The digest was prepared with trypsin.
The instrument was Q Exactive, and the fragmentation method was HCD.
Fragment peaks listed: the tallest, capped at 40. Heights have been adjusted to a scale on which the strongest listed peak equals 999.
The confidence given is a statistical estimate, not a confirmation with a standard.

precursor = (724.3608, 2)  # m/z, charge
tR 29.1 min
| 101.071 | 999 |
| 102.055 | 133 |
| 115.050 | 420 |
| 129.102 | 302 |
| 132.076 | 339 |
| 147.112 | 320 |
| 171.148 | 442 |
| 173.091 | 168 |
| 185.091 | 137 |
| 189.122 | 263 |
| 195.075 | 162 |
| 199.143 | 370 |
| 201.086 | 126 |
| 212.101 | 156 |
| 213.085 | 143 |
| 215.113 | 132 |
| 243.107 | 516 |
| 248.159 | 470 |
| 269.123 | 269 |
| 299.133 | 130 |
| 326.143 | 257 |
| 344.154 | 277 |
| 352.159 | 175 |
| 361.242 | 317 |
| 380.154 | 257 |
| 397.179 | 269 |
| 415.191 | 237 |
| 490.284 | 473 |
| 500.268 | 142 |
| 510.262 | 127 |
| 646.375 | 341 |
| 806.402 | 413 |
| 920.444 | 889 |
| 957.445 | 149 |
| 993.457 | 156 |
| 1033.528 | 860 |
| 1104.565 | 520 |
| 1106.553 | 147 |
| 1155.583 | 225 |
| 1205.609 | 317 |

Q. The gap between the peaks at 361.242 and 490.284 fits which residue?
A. The gap equals 129.042 and corresponds to glutamate (E), which has a residue mass of 129.043.

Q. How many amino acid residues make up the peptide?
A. 14 residues in total.

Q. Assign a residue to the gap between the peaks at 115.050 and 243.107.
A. With a residue mass of 128.059, glutamine (Q) matches the gap of 128.057.

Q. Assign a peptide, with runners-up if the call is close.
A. GGQTALNC[+57.0215]GVELTK (confidence 99%)

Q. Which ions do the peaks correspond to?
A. 101.071 -> Imm-Q, 102.055 -> Imm-E, 115.050 -> b2, 129.102 -> y1-H2O, 147.112 -> y1, 173.091 -> int(TA), 215.113 -> a3, 243.107 -> b3, 248.159 -> y2, 326.143 -> b4-H2O, 344.154 -> b4, 361.242 -> y3, 397.179 -> b5-H2O, 415.191 -> b5, 490.284 -> y4, 510.262 -> b6-H2O, 646.375 -> y6, 806.402 -> y7, 920.444 -> y8, 1033.528 -> y9, 1104.565 -> y10, 1205.609 -> y11

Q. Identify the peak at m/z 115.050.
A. m/z 115.050, ion b2, the first 2 residues (GG), charge 1+.

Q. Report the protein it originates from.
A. Multifunctional protein CAD (CAD, P27708), residues 477 to 490.

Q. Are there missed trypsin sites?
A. Count: 0.